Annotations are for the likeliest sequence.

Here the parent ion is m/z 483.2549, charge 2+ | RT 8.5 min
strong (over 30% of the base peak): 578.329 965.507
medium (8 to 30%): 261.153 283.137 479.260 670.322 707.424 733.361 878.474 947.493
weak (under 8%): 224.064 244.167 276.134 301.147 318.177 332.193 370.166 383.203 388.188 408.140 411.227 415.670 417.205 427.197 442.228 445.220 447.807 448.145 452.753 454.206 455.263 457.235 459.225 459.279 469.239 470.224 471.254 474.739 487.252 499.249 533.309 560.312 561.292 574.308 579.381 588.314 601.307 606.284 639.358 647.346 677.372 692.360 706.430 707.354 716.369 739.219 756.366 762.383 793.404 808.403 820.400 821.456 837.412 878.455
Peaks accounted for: y3+ 261.153 | FAG internal 276.134 | y4+ 332.193 | b4-H2O+ 370.166 | b4+ 388.188 | y8++ 411.227 | b5-H2O+ 469.239 | b5-NH3+ 470.224 | precursor-NH3++ 474.739 | y5+ 479.260 | b5+ 487.252 | y6+ 578.329 | y7+ 706.430 | b8+ 762.383 | y8+ 821.456 | y9+ 878.474 | precursor+ 965.507
Suggested sequence: SGDKVFAGGK
Estimated confidence: confident
Calculated mass: 964.4978 Da
Precursor neutral mass: 964.495 Da
Stretches of unproven order: G9-K10

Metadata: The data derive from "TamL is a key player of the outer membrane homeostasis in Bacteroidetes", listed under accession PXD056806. Sample species: Flavobacterium johnsoniae. Experimental condition: medium: CYE medium. The protease used was trypsin. Instrument used: timsTOF Pro.